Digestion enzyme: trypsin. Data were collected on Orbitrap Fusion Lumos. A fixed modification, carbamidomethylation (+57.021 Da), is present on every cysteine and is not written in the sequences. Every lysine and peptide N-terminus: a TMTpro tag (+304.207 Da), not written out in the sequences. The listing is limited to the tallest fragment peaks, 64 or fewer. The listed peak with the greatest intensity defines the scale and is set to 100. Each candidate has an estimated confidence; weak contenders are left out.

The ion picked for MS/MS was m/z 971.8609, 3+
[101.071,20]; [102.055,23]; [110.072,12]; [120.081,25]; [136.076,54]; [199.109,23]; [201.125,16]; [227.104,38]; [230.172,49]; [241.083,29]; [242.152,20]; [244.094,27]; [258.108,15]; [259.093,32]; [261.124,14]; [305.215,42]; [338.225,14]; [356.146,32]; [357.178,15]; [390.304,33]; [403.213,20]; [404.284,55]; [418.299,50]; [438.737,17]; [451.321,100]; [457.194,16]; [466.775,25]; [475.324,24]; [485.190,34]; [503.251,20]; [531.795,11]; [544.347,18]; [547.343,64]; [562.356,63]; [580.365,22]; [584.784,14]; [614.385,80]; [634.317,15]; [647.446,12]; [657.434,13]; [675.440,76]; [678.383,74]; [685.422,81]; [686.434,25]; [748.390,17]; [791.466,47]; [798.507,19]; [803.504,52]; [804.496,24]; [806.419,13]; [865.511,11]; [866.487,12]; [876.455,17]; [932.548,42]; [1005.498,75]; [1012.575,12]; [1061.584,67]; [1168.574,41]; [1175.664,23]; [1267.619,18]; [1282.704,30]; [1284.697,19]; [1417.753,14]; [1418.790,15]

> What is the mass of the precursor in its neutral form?
Result 2912.561 Da; calc: (m/z − 1.00728) × 3.

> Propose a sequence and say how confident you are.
{"VASLQEELQDITPEEEIAYK": "secure"}

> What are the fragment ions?
451.321: y1
685.422: y3
614.385: y2
675.440: b4
1061.584: b7
562.356: b3
404.284: b1
136.076: immonium Y
803.504: b5
932.548: b6
305.215: whole tag
227.104: int(PE)
485.190: int(PEEE)
259.093: int(EE)
356.146: int(PEE)
241.083: int(EE-18)
244.094: int(QD)
475.324: b2
199.109: int(TP)
102.055: immonium E
101.071: immonium Q
242.152: int(LQ)
798.507: y4
544.347: b3-18
457.194: int(TPEE)
201.125: int(SL)
357.178: int(LQD)
258.108: int(QE)
1417.753: b10
657.434: b4-18
647.446: a4

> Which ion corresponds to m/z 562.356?
m/z 562.356 is b3: the first 3 residues (VAS), charge 1+.